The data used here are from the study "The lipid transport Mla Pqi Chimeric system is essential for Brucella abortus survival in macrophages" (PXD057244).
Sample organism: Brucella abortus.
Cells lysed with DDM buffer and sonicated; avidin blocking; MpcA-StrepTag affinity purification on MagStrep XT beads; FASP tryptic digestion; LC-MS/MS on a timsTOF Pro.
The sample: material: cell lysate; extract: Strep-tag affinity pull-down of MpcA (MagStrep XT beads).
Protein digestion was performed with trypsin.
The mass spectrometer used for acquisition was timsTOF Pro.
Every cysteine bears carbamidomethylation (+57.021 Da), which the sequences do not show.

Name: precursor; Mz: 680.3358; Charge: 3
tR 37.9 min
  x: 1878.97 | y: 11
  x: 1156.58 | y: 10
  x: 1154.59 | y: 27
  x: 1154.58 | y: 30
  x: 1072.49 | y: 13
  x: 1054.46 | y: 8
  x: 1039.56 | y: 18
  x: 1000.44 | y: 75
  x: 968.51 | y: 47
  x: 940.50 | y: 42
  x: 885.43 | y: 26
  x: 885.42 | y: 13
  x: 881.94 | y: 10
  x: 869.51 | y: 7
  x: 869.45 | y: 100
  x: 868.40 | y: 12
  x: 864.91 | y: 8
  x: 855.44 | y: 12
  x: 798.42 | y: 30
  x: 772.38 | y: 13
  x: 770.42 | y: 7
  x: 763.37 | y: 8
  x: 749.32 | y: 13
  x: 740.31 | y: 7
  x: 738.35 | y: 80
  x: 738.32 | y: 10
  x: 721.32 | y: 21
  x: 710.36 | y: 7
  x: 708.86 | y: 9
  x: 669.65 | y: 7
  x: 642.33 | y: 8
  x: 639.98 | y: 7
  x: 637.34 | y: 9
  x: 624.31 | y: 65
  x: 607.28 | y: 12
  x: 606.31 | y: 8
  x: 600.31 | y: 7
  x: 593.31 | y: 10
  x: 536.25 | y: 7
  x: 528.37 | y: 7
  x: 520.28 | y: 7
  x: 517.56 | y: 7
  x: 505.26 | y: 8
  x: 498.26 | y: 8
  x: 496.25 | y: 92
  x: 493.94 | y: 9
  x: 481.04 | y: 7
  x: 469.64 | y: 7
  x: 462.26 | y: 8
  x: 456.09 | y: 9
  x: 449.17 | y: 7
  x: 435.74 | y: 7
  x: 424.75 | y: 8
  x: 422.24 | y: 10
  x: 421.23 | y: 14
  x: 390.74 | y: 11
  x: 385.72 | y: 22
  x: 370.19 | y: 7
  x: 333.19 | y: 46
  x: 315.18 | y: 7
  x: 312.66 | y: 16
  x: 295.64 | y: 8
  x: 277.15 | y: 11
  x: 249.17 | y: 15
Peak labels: y3 +GTR at 333.19, y4 +Y at 496.25, y5 +Q at 624.31, y5 2+ at 312.66, y6 +N at 738.35, y7 +F at 885.42, y8 +D at 1000.44, y9 2+ +A at 536.25, y16 2+ at 881.94, b2 +YL at 277.15, b4 +LD at 505.26, b5 +H at 642.33, b7 +GV at 798.42, b8 +A at 869.45, b9 +V at 968.51, b10 +A at 1039.56, b10 2+ at 520.28, b11 +D at 1154.59, b14 2+ +FNQ at 772.38, y3-H2O at 315.18, y5-H2O at 606.31, y5-NH3 at 607.28, y6-NH3 at 721.32, y7-NH3 at 868.40, y9-NH3 at 1054.46, b14-H2O 2+ at 763.37, a7 at 770.42
Putative IDs:
1) YLLDHGVAVADFNQYGTR (confidence 99%)
Modifications: none
Chemical formula: C92H135N25O28
Precursor error: -2.6 ppm
Bond coverage: 12 of 17
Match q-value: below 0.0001
Protein's organism: Brucella abortus
Neutral mass: 2037.986 Da
Order not shown by the fragments: Y1-L2, L3-D4, G6-V7, G16-R18